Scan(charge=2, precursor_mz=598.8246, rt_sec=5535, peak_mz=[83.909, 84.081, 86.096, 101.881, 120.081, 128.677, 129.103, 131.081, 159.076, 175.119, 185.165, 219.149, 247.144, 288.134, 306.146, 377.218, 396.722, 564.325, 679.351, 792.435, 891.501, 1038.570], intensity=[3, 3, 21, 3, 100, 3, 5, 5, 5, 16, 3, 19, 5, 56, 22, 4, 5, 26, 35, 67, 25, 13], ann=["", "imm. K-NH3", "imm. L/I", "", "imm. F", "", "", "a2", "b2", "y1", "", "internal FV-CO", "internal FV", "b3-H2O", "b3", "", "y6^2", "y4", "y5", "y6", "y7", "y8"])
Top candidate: GTFVLDNFKR
Confidence in the match: secure
Not ruled out: -
Modifications: none | Formula: C55H85N15O15 | Theoretical neutral mass: 1195.6350 Da | Backbone bonds with an ion: 6 of 9 | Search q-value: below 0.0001 | Protein match: Probable elongation factor 1-gamma (eef-1G, P54412) | Organism: Caenorhabditis elegans | Order taken from the database: G1-T2, N7-K9

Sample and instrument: The sample was obtained from Caenorhabditis elegans. Sample conditions: material: whole animals, neuronal proteins labelled by TurboID; genotype: pan-neuronal pkc-1(A160E) gain of function; pan-neuronal TurboID; time: young adult; extract: streptavidin-enriched proteins, total peptides. Digestion enzyme: trypsin. Spectra were acquired by HCD fragmentation; the instrument was Q Exactive HF.